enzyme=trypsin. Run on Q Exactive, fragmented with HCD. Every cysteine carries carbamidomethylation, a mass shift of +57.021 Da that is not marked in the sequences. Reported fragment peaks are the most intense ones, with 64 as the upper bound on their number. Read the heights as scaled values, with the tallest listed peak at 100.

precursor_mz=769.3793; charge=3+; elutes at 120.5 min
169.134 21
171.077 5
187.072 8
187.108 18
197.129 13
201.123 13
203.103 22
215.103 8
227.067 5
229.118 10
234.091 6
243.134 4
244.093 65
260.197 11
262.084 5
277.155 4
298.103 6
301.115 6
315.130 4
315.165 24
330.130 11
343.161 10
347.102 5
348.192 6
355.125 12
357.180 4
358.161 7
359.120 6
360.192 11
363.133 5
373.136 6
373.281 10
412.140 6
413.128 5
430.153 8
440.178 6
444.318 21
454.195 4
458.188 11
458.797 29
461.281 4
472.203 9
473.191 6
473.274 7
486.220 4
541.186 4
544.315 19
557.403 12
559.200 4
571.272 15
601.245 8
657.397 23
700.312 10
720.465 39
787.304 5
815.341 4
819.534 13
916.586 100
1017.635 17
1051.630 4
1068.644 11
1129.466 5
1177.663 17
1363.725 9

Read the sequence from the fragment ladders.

The precursor is at m/z 769.3793, its charge is 3+, and its neutral mass is 2305.116 Da.

y series, C-terminal residue first, counted from water plus a proton (19.018):
y2 260.197: +241.179 = possibly K + L/I
y3 373.281: +113.084 = L/I
y4 444.318: +71.037 = A
y5 557.403: +113.085 = L/I
y6 720.465: +163.062 = Y
y7 819.534: +99.069 = V
y8 916.586: +97.052 = P
y9 1017.635: +101.049 = T
y10 1177.663: +160.028 = C(+57.02)
y(n) 1363.725: +186.062 = possibly W, or A + D, or E + G
Whole peptide (MH+) minus the last y ion: 942.40 = an unassigned stretch

Stepping through the b ions from the N-terminus, beginning from a proton (1.007):
b(n) 244.093: +243.086 = possibly D + Q, or E + N, or G + W
b(n) 343.161: +99.068 = V
b(n) 458.188: +115.027 = D
b(n) 571.272: +113.084 = L/I
b(n) 700.312: +129.040 = E
b(n) 815.341: +115.029 = D
b(n) 1129.466: +314.125 = possibly Q + W

Given the precursor mass, the b ion at 815.341 and the y ion at 1363.725 break bonds that are 128.06 apart: Q

What the steps support is <gap 243.086>VDLEDQ<gap 186.062>CTPVYLAL<gap 241.179>; they leave the rest open. L is written for L/I.

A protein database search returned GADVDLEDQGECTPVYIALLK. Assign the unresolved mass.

Gap 243.086 -> GAD (243.086)
Gap 186.062 -> GE (186.064)
Gap 241.179 -> LK (241.179)
Calculated mass 2305.115 Da; observed 2305.116 Da.

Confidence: 99%
Peak labels: 916.586 y8; 244.093 b3; 720.465 y6; 458.797 y8^2; 315.165 a4; 657.397 internal PVYIAL; 169.134 internal PV-28; 444.318 y4; 544.315 internal PVYIA; 187.108 internal DV-28; 1017.635 y9; 1177.663 y10; 571.272 b6; 197.129 internal PV; 819.534 y7; 201.123 internal DL-28; 557.403 y5; 355.125 internal EDQ-18; 458.188 b5; 360.192 internal PVY; 330.130 internal DVD; 260.197 y2; 343.161 b4; 700.312 b7; 229.118 internal DL; 373.281 y3; 1363.725 y12; 215.103 internal DV; 187.072 internal AD; 473.274 internal PVYI; 358.161 internal DLE; 440.178 b5-18; 348.192 internal YIA; 373.136 internal EDQ; 473.191 internal DLED; 234.091 internal CT-28; 301.115 internal DQG; 347.102 internal GEC; 1129.466 b11; 262.084 internal CT; 315.130 internal QGE; 486.220 internal LEDQ; 815.341 b8; 243.134 internal LE; 277.155 internal YI